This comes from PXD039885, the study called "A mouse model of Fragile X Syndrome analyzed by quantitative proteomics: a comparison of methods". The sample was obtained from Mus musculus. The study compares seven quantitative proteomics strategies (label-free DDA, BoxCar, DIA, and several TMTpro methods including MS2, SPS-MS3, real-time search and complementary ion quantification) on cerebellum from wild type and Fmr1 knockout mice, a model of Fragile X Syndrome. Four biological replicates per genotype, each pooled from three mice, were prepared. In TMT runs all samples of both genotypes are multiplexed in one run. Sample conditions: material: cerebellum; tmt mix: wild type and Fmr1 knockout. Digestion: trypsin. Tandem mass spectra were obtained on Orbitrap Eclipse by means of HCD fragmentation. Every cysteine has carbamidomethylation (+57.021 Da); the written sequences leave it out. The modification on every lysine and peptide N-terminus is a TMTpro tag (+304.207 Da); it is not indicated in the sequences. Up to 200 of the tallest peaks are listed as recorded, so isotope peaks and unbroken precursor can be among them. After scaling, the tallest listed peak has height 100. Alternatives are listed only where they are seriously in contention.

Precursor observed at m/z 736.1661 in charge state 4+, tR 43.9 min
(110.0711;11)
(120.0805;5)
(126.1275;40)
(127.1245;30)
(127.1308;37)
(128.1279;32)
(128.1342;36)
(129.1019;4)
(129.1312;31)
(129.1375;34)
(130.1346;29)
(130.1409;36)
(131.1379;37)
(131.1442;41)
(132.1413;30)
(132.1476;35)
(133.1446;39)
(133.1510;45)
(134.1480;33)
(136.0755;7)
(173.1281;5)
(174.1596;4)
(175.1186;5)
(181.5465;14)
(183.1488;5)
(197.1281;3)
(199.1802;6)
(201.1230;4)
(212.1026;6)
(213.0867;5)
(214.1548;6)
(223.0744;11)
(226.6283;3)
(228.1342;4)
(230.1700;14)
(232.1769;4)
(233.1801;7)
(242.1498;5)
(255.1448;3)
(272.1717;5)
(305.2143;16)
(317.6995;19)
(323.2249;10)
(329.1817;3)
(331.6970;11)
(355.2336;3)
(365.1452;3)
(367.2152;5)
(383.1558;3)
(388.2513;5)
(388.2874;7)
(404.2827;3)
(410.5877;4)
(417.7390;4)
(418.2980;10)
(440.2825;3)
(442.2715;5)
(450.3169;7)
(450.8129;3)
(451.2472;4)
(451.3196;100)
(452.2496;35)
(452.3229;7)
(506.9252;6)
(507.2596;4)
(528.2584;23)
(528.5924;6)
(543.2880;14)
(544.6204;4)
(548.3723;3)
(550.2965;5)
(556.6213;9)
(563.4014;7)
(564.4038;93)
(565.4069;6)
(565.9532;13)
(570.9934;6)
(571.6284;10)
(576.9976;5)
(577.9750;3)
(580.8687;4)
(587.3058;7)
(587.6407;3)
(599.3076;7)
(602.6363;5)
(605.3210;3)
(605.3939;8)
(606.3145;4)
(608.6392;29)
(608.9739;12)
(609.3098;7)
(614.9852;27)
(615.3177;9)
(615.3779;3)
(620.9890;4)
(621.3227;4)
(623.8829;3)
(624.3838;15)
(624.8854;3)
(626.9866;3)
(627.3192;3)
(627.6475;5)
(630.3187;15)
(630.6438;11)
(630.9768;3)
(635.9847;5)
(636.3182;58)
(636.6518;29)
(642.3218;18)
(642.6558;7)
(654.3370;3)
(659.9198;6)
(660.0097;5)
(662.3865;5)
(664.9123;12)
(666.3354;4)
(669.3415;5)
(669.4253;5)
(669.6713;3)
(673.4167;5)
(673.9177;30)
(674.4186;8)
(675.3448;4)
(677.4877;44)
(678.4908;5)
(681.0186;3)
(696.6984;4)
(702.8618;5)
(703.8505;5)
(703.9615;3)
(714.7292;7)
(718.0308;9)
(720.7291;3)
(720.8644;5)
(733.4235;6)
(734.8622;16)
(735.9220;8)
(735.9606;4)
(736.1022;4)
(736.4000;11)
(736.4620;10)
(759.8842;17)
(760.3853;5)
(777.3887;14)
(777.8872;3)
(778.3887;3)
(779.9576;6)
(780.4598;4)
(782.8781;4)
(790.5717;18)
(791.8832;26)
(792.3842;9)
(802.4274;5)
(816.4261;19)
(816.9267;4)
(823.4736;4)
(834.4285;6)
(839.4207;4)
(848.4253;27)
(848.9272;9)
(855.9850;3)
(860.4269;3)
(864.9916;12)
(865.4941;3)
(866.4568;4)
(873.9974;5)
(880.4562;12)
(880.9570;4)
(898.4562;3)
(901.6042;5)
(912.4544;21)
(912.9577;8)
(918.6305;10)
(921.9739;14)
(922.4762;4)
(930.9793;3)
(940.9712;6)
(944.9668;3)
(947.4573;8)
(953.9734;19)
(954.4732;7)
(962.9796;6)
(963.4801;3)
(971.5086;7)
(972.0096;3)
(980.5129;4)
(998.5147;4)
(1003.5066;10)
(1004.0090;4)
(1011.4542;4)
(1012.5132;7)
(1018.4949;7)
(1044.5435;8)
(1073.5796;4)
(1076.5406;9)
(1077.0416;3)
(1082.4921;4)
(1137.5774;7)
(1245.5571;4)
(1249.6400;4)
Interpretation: M[Oxidation]PLATSTDHGHNLQTVQLLIK (0.99)
Mods: oxidation on M1
Elemental formula: C117[13C]14H219N31[15N]4O38S
Precursor error: +0.0 ppm
Explained intensity: 58%
Protein's organism: Mus musculus
Measured neutral mass: 2940.635 Da
Fragment matches: 110.07 [imm(H)]; 126.13 [tag reporter]; 127.12 [tag reporter]; 127.13 [tag reporter]; 128.13 [tag reporter]; 128.13 [tag reporter]; 129.13 [tag reporter]; 129.14 [tag reporter]; 130.13 [tag reporter]; 130.14 [tag reporter]; 131.14 [tag reporter]; 131.14 [tag reporter]; 132.14 [tag reporter]; 132.15 [tag reporter]; 133.14 [tag reporter]; 133.15 [tag reporter]; 134.15 [tag reporter]; 173.13 [internal TV-CO]; 201.12 [internal TV]; 214.15 [internal LQ-CO]; 228.13 [internal NL]; 242.15 [internal LQ]; 305.21 [tag ion]; 329.18 [internal QTV]; 355.23 [internal QLL]; 451.32 [y1]; 452.25 [b1]; 452.32 [y1 isotope]; 528.26 [b12+++]; 528.59 [b12+++ isotope]; 564.40 [y2]; 565.41 [y2 isotope]; 565.95 [b13+++]; 608.64 [b14+++]; 608.97 [b14+++ isotope]; 609.31 [b14+++ 2nd isotope]; 642.32 [b15+++]; 642.66 [b15+++ isotope]; 662.39 [b3]; 666.34 [b10++]; 669.43 [b4-CH4SO]; 675.34 [b16+++]; 677.49 [y3]; 678.49 [y3 isotope]; 718.03 [b17+++]; 733.42 [b4]; 782.88 [b12-H2O++]; 790.57 [y4]; 791.88 [b12++]; 792.38 [b12++ isotope]; 839.42 [b13-H2O++]; 848.43 [b13++]; 848.93 [b13++ isotope]; 901.60 [y5-NH3]; 912.45 [b14++]; 912.96 [b14++ isotope]; 918.63 [y5]; 953.97 [b15-H2O++]; 954.47 [b15-H2O++ isotope]; 962.98 [b15++]; 963.48 [b15++ isotope]; 1003.51 [b16-H2O++]; 1004.01 [b16-H2O++ isotope]; 1012.51 [b16++]; 1073.58 [b8-CH4SO]; 1076.54 [b17++]; 1077.04 [b17++ isotope]; 1137.58 [b8]